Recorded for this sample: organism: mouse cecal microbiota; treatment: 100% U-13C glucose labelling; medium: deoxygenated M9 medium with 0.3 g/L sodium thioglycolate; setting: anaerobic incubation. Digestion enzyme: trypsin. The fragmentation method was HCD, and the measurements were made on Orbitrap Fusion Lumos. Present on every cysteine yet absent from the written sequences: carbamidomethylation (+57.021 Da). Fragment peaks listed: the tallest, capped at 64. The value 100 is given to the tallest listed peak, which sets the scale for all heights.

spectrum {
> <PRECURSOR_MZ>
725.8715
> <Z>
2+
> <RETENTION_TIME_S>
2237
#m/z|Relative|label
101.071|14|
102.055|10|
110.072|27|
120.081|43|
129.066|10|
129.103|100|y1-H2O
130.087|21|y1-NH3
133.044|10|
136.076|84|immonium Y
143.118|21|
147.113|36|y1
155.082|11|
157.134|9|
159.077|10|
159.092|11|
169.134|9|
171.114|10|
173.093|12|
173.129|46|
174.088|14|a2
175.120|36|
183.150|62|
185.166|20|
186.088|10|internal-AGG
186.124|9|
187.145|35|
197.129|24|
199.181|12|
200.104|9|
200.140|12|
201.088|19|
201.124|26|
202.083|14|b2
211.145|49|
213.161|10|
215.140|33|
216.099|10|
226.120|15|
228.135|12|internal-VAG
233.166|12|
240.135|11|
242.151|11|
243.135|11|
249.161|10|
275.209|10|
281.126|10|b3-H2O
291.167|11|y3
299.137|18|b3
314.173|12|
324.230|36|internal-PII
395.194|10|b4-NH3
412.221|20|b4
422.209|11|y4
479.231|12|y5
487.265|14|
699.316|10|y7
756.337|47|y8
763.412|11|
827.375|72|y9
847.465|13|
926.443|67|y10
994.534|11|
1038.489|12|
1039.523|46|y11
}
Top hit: NSPIIVAGGYGMGSK
Certainty: high
Molecular formula: C63H103N17O20S; Explained intensity: 46%; Cleavages seen: 11 of 14